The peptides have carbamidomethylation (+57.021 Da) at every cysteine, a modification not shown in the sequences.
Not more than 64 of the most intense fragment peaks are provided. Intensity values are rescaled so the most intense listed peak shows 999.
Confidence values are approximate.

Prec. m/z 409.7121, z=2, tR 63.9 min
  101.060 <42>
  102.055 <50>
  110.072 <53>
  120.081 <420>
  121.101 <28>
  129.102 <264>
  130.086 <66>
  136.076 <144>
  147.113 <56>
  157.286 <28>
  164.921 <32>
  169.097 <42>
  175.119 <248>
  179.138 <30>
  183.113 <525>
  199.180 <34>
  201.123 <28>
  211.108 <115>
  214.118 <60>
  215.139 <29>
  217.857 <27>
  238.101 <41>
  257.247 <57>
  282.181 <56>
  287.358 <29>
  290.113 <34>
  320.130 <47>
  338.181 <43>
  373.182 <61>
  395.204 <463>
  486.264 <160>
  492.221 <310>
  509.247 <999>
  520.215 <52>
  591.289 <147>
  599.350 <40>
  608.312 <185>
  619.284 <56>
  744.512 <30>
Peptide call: [-17.0265]-QVVNGYR (confident, 99%)
Modifications: cyclisation to pyroglutamate on the N-terminus; Mass error: +1.7 ppm; Matched intensity: 64%; Backbone bonds with an ion: 5 of 6; Species: Mus musculus
Peak identities: y1 175.119; y2 338.181; y3 395.204; y4 509.247; y5 608.312; b2 211.108; y4-NH3 492.221; y5-NH3 591.289; a2 183.113; a3 282.181; int. VN 214.118; immonium Y 136.076

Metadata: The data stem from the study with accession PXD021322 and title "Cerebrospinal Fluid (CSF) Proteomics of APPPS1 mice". Sample organism: Mus musculus. The sample: material: cerebrospinal fluid; time: adult. Protease used: trypsin. The instrument in this experiment was Q Exactive; ions were fragmented by HCD.